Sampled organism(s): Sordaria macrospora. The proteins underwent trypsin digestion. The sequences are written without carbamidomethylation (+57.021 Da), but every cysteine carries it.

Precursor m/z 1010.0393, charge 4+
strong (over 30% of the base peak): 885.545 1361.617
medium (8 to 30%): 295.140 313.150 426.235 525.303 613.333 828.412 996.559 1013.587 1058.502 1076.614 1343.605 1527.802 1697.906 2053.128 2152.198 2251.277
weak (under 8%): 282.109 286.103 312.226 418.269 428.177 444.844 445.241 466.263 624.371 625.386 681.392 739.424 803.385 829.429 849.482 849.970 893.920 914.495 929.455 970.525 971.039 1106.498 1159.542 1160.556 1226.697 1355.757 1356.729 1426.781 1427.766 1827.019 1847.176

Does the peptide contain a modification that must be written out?
No modifications to list.

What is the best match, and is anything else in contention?
- SPAPLFSQTETSDPSQLVVILEGITAENVQPLKESLAK, probability 98%

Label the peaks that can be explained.
b13 at 1361.617, y8 at 885.545, int(PSQ) at 313.150, y14 at 1527.802, b10 at 1058.502, b6 at 613.333, y20 at 2152.198, int(PSQ-H2O) at 295.140, y21 at 2251.277, int(PSQL) at 426.235, y9 at 1013.587, y16 at 1697.906, y19 at 2053.128, y20^2+ at 1076.614, b8 at 828.412, b13-H2O at 1343.605, y9-NH3 at 996.559, int(PSQLV) at 525.303, y12 at 1355.757, y11 at 1226.697, y13 at 1426.781, int(LVV) at 312.226, y4 at 418.269, b9 at 929.455, y16^2+ at 849.482, b5 at 466.263, y18^2+ at 970.525, b11 at 1159.542, y17 at 1827.019, int(DPSQ) at 428.177, int(PSQLVV) at 624.371, int(PLFS) at 445.241

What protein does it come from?
Vacuolar sorting protein Vps3844 C-terminal domain-containing protein (SMACR_00276, A0A8S9A177), residues 87 to 124.

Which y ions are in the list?
y4, y8, y9, y11, y12, y13, y14, y16, y17, y18, y19, y20 and y21.